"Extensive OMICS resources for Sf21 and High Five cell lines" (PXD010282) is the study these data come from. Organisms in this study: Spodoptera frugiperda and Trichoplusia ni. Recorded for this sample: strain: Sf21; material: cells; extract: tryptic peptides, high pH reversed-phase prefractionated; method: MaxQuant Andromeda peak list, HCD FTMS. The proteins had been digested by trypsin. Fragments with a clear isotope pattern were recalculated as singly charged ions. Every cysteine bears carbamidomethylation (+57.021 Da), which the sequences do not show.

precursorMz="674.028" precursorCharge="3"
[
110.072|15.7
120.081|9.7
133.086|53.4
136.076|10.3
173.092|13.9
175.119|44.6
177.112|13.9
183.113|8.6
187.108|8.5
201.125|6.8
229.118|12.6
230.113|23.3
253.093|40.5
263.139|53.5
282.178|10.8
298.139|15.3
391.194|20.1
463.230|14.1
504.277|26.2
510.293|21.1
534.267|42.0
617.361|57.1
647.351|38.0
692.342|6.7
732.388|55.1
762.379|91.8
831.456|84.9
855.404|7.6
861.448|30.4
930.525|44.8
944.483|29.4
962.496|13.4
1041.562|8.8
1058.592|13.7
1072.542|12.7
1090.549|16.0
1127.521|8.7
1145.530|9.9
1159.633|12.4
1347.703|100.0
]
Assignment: HDPLALDVTQVVDILTDR - very strong, 99%
Molecular formula: C88H146N24O30
Calculated mass: 2019.0637 Da
Backbone bonds with an ion: 14 of 17
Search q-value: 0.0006
Precursor neutral mass: 2019.062 Da
Order not shown by the fragments: H1-D2, P3-L4, T16-D17
Interpreted peaks: imm. H at 110.072 | y1 at 175.119 | int VT-H2O at 183.113 | int VT at 201.125 | int LD at 229.118 | int TQ at 230.113 | b2 at 253.093 | y3 at 391.194 | b4 at 463.230 | y4 at 504.277 | int PLALD at 510.293 | b5 at 534.267 | y5 at 617.361 | b6 at 647.351 | y6 at 732.388 | b7 at 762.379 | y7 at 831.456 | b8 at 861.448 | y8 at 930.525 | b9-H2O at 944.483 | b9 at 962.496 | y9-NH3 at 1041.562 | y9 at 1058.592 | b10-H2O at 1072.542 | b10 at 1090.549 | y10 at 1159.633